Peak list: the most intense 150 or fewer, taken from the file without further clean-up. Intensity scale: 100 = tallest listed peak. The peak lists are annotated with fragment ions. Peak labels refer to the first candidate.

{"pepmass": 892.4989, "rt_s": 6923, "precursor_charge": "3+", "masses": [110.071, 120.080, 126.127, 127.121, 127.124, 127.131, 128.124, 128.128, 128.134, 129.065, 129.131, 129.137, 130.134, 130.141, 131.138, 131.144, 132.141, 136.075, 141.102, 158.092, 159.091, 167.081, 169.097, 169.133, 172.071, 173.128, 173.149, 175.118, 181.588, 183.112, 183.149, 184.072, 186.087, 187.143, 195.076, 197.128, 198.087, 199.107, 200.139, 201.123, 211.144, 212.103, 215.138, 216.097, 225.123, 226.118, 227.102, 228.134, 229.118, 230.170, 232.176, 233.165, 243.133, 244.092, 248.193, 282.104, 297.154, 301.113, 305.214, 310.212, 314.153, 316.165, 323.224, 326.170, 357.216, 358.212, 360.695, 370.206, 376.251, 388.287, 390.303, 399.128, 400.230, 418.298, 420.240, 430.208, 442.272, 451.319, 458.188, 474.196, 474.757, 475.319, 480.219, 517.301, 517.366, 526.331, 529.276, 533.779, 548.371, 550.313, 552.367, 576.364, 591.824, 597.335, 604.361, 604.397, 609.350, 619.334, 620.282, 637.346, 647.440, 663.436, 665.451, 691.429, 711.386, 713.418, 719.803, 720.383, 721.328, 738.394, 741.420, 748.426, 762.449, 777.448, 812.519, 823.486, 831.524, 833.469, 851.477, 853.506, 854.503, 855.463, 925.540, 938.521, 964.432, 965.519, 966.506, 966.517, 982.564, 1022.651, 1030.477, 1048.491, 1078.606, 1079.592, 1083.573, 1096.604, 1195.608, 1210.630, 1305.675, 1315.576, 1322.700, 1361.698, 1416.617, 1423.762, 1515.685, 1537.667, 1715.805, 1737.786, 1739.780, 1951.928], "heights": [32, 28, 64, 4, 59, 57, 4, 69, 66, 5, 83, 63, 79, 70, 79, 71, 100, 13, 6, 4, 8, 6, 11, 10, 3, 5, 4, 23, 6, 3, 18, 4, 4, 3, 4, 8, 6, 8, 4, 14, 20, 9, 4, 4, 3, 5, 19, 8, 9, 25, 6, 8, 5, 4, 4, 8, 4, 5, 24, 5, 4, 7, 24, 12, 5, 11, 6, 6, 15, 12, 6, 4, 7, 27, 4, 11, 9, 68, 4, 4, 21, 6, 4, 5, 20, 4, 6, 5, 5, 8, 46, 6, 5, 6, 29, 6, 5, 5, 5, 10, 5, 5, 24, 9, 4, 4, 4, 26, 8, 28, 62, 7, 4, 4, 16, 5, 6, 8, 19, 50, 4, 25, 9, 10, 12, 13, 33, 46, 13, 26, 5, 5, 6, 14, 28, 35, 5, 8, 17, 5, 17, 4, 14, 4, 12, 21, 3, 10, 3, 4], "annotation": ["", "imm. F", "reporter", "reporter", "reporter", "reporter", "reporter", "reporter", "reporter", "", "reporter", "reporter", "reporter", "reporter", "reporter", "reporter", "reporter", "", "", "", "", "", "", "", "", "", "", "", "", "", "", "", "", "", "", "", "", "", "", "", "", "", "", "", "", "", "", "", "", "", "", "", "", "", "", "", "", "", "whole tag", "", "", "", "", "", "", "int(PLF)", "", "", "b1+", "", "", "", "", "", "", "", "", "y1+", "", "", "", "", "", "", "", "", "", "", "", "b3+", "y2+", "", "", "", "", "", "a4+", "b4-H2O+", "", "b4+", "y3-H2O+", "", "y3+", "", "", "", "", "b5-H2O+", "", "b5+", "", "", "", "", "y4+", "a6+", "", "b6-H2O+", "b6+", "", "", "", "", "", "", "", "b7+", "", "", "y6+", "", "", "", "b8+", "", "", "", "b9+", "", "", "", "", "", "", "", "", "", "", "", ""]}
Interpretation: (+304.21)-ASSSTIN(+0.98)LMVNTEPLFLTK(+304.21) 0.98
Chemical formula: C107[13C]14H201N23[15N]4O37S
Matched intensity: 53%
Bonds covered: 13 of 18
Taxon: Mus musculus

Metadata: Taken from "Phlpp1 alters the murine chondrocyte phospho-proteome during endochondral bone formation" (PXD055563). The sample comes from Mus musculus. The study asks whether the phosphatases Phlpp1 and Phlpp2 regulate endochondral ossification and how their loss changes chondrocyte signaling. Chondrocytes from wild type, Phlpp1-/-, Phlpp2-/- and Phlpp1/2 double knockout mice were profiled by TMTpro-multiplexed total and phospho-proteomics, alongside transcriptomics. The digesting enzyme was trypsin. Analysis was carried out on Orbitrap Fusion Lumos.